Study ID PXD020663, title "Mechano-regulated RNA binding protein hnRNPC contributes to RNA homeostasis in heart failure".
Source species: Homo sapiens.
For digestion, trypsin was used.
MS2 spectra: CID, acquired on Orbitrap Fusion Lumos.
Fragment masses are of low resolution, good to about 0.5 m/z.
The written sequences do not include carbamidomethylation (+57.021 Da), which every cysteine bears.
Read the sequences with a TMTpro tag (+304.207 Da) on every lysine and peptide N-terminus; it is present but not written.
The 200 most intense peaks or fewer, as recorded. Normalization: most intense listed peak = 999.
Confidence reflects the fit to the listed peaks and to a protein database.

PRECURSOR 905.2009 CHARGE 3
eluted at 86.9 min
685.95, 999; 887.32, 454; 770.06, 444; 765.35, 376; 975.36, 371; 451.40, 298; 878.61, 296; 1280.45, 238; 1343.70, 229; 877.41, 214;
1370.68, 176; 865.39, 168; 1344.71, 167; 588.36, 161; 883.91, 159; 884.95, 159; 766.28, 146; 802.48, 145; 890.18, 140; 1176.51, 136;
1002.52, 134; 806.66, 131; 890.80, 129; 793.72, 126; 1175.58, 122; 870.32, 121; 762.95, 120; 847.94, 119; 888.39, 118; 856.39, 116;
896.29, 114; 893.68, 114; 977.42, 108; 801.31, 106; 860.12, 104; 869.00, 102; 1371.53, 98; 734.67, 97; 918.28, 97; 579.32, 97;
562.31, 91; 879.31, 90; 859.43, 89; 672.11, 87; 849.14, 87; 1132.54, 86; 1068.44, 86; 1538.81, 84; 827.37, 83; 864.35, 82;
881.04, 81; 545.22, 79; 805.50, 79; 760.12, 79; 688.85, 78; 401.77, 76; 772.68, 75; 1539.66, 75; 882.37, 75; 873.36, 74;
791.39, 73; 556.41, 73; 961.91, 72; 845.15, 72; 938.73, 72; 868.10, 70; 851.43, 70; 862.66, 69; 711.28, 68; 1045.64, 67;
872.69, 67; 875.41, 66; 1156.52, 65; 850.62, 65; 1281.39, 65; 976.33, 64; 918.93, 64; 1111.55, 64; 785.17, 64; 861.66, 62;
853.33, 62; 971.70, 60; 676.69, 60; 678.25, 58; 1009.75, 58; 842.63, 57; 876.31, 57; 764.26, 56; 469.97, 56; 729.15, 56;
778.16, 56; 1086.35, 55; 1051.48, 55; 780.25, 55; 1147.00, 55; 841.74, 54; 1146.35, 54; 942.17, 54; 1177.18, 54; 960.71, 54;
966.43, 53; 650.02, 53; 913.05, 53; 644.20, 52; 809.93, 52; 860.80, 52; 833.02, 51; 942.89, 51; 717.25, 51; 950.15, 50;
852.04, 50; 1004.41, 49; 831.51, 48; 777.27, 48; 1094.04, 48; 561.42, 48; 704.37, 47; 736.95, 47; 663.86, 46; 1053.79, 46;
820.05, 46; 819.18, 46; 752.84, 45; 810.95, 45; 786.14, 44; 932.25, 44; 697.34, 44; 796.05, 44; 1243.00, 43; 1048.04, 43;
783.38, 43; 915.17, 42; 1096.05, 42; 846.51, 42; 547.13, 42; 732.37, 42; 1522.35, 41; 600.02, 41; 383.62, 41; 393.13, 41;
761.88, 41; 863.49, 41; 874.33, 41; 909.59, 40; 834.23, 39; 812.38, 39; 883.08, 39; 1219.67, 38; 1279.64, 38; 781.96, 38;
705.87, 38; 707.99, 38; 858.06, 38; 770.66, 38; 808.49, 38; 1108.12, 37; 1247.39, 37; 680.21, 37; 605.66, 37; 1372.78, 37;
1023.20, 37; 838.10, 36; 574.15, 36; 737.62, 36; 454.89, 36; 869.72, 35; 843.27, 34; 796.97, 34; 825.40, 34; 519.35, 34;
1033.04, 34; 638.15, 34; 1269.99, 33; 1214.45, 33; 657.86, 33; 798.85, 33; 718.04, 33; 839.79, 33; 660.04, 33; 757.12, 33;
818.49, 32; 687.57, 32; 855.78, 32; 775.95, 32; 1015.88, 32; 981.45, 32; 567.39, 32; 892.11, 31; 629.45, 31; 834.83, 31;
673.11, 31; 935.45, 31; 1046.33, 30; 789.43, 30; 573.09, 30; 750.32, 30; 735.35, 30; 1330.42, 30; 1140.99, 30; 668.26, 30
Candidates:
1. LRLDVPISGDPAPTVIWQK, probability 99%
Molecular formula: C113[13C]14H207N27[15N]4O33; Precursor error: -0.6 ppm; Explained intensity: 30%; Backbone bonds with an ion: 9 of 18; Order not fixed by the main ion series: L1-D4, V5-I7, S8-D10, P13-T14, V15-I16
Fragment annotation: 451.40 = b5++ or y1+ | 562.31 = y2-NH3+ | 579.32 = y2+ | 588.36 = y7++ | 685.95 = b10++ | 734.67 = b11++ | 765.35 = y3+ | 766.28 = y3+ isotope | 770.06 = b12++ | 802.48 = b4+ | 860.12 = b14-H2O++ | 869.00 = b14++ | 975.36 = b16++ | 977.42 = y5+ | 1068.44 = b17++ | 1111.55 = b7+ | 1132.54 = b18++ | 1175.58 = y7+ | 1343.70 = y9+ | 1344.71 = y9+ isotope | 1370.68 = b10+ | 1371.53 = b10+ isotope | 1538.81 = b12+ | 1539.66 = b12+ isotope